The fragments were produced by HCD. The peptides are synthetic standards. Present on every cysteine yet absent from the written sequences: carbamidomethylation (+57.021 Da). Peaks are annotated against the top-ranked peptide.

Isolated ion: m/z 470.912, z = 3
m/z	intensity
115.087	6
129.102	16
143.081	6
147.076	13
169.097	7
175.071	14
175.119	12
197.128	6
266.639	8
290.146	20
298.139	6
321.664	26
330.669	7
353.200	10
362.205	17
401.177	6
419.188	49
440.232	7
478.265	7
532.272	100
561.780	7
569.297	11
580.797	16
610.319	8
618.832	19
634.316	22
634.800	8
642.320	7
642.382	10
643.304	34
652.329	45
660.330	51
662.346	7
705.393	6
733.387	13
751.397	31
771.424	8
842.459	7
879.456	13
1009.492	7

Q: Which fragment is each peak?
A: a2 = 147.076 | b2 = 175.071 | y1 = 175.119 | y4++ = 266.639 | y2 = 290.146 | y5-H2O++ = 321.664 | y5++ = 330.669 | y3-H2O = 401.177 | y3 = 419.188 | b8++ = 440.232 | int. SVKY = 478.265 | y4 = 532.272 | y9++ = 569.297 | y10-NH3++ = 610.319 | y10++ = 618.832 | b6-H2O = 634.316 | y5-H2O = 642.320 | y5-NH3 = 643.304 | b6 = 652.329 | y5 = 660.330 | y11++ = 662.346 | b7-H2O = 733.387 | b7 = 751.397 | b8 = 879.456 | y8 = 1009.492

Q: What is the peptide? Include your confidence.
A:
  SSVKYSVQLEDR (almost certain, 99%)

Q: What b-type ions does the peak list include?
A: b2, b6, b7 and b8.